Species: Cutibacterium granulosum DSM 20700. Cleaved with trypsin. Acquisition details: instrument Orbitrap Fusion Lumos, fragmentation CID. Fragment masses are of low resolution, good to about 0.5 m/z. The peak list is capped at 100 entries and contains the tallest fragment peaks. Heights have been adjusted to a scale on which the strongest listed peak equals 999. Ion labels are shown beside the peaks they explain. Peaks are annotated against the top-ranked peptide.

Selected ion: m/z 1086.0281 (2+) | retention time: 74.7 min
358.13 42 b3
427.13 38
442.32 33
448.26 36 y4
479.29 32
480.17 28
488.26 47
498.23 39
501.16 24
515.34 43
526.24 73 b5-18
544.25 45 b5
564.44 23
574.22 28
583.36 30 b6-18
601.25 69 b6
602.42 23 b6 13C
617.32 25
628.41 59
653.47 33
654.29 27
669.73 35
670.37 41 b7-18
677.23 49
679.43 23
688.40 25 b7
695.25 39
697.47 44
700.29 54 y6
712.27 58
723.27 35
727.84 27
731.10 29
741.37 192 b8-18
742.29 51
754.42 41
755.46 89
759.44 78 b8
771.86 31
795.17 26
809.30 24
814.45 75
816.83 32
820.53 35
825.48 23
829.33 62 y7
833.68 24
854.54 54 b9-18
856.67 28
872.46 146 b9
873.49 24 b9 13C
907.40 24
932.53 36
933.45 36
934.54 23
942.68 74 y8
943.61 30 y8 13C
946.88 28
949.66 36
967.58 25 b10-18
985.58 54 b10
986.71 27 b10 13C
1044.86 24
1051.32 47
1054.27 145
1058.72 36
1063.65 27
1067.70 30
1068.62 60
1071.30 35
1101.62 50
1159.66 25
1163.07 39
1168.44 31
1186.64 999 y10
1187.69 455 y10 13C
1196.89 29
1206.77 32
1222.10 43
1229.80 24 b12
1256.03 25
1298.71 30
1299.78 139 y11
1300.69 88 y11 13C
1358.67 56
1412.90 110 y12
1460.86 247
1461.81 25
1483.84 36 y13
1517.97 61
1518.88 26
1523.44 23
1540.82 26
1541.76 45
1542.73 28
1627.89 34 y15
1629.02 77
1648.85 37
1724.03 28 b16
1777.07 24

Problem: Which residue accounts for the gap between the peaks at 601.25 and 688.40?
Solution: The interval measures 87.15 and matches serine (S), residue mass 87.03.

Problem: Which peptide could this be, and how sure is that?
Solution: (pyro)-QM(ox)VSVGSALIPFLEHDDASR
Confidence: 99%

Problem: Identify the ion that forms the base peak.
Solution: Identity of m/z 1186.64: y10 - the last 10 residues (PFLEHDDASR), charge 1+.

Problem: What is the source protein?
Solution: DNA-directed RNA polymerase subunit beta (rpoB, U1GE03), residues 571 to 590.

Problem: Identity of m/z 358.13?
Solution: Peak m/z 358.13 -> b3: the first 3 residues (QMV), charge 1+.